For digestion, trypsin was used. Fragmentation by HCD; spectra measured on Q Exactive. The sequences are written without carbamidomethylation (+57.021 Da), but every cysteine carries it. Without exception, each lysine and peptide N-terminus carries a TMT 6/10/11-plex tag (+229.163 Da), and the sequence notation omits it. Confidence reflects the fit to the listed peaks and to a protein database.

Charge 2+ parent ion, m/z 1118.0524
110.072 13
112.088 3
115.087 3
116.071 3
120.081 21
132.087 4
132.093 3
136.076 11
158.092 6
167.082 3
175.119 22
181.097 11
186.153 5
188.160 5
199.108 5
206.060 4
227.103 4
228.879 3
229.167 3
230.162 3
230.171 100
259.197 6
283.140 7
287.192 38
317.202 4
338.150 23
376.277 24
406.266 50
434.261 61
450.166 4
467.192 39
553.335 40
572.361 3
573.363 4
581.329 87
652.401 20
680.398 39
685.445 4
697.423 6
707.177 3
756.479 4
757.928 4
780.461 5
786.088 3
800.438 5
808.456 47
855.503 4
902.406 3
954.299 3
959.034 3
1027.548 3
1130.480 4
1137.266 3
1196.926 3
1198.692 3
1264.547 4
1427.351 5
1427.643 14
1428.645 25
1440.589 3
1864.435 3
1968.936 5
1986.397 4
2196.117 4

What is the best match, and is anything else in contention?
GFFVQPTVFSNVTDEM[Dioxidation]R
Estimated probability: 0.90
Alternatives: none

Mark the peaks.
230.171 cleaved tag
581.329 b3
434.261 b2
406.266 a2
808.456 b5
553.335 a3
467.192 y3
680.398 b4
287.192 b1
338.150 y2
175.119 y1
120.081 immonium F
652.401 a4
1427.643 y12
181.097 internal PT-H2O
158.092 y1-NH3
259.197 a1
199.108 internal PT
780.461 a5
450.166 y3-NH3
1130.480 y9
112.088 immonium R-NH3

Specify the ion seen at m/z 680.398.
Identity of m/z 680.398: b4 - the first 4 residues (GFFV), charge 1+.

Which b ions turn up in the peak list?
b1, b2, b3, b4 and b5.

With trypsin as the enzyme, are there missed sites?
No, none.

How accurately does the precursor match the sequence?
Calculated m/z: 1118.0513; error: +1.0 ppm.